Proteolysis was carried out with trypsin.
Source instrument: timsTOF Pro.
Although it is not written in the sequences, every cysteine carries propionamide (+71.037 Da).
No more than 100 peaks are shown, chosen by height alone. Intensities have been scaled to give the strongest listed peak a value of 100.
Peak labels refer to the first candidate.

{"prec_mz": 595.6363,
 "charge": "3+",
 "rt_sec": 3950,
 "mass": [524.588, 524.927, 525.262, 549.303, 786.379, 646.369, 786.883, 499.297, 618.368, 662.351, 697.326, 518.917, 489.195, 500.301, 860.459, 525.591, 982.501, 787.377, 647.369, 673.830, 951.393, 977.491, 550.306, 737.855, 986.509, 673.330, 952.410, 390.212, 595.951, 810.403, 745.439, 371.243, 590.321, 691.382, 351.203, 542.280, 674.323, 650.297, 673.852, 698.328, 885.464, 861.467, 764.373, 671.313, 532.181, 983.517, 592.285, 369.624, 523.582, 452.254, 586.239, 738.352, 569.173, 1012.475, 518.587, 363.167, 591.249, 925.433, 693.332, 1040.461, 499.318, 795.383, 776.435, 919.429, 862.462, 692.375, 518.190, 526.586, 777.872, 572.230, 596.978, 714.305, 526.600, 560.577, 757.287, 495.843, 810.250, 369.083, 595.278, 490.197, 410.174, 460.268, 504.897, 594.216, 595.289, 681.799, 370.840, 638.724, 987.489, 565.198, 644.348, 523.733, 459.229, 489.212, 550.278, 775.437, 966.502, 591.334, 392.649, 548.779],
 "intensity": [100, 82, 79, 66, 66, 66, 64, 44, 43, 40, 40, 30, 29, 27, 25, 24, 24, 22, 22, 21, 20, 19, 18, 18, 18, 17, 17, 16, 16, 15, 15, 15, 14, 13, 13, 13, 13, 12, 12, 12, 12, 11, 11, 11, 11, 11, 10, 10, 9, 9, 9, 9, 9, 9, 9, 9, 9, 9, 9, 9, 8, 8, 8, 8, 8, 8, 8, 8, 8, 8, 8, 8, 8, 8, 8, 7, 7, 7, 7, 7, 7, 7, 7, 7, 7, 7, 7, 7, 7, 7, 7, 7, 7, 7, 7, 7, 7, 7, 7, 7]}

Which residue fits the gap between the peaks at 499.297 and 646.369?
The residue mass of phenylalanine (F) is 147.068, which matches the gap of 147.072.

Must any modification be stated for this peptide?
Yes, it has oxidation on W8.

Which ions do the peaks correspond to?
351.203 → y(3)
452.254 → y(4)
549.303 → y(5)
925.433 → y(7)
1040.461 → y(8)
764.373 → y(12)++
371.243 → b(3)
499.297 → b(4)
646.369 → b(5)
745.439 → b(6)
860.459 → b(7)
737.855 → b(12)-NH3++
500.301 → b(4) 13C
550.306 → y(5) 13C
647.369 → b(5) 13C
738.352 → b(12)-NH3++ 13C
861.467 → b(7) 13C

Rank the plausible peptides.
* RTIQFVDW(ox)CPTGFK (90%)